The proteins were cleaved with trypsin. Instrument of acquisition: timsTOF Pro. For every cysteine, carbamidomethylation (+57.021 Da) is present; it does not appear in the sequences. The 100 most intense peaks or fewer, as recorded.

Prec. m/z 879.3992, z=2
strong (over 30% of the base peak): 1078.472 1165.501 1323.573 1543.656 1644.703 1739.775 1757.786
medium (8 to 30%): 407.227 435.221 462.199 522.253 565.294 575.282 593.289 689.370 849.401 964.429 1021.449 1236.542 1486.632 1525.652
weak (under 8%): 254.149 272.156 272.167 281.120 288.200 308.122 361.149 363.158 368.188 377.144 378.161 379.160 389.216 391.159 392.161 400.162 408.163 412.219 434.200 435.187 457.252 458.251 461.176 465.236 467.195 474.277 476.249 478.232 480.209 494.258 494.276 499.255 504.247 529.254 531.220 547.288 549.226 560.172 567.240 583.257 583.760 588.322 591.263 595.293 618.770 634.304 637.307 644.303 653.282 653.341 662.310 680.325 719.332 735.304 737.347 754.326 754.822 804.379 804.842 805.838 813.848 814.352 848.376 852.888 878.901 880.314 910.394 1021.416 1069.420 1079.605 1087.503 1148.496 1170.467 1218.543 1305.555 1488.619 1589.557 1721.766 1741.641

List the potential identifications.
1) ITGYSASGGDCTNWIR (0.99)

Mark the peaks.
288.200 y2+ | 474.277 y3+ | 588.322 y4+ | 689.370 y5+ | 849.401 y6+ | 964.429 y7+ | 1021.449 y8+ | 1078.472 y9+ | 1165.501 y10+ | 583.257 y10++ | 1236.542 y11+ | 618.770 y11++ | 1323.573 y12+ | 1486.632 y13+ | 1543.656 y14+ | 1644.703 y15+ | 272.156 b3+ | 435.221 b4+ | 522.253 b5+ | 593.289 b6+ | 680.325 b7+ | 737.347 b8+ | 1069.420 b11+ | 1170.467 b12+ | 457.252 y3-NH3+ | 531.220 y9-NH3++ | 1218.543 y11-H2O+ | 1305.555 y12-H2O+ | 653.282 y12-H2O++ | 735.304 y13-NH3++ | 1525.652 y14-H2O+ | 813.848 y15-H2O++ | 814.352 y15-NH3++ | 254.149 b3-H2O+ | 504.247 b5-H2O+ | 575.282 b6-H2O+ | 662.310 b7-H2O+ | 719.332 b8-H2O+ | 407.227 a4+ | 494.258 a5+ | 565.294 a6+ | 1757.786 parent+ | 308.122 internal-GYS | 379.160 internal-GYSA | 458.251 y3-NH3+ iso1 | 583.760 y10++ iso1

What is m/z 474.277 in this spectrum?
m/z 474.277 is labelled y3+, which refers to the last 3 residues (WIR), charge 1+.

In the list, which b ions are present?
b3, b4, b5, b6, b7, b8, b11 and b12.

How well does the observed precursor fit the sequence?
m/z (calc) = 879.3992; error = 0.0 ppm.

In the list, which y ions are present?
y2, y3, y4, y5, y6, y7, y8, y9, y10, y11, y12, y13, y14 and y15.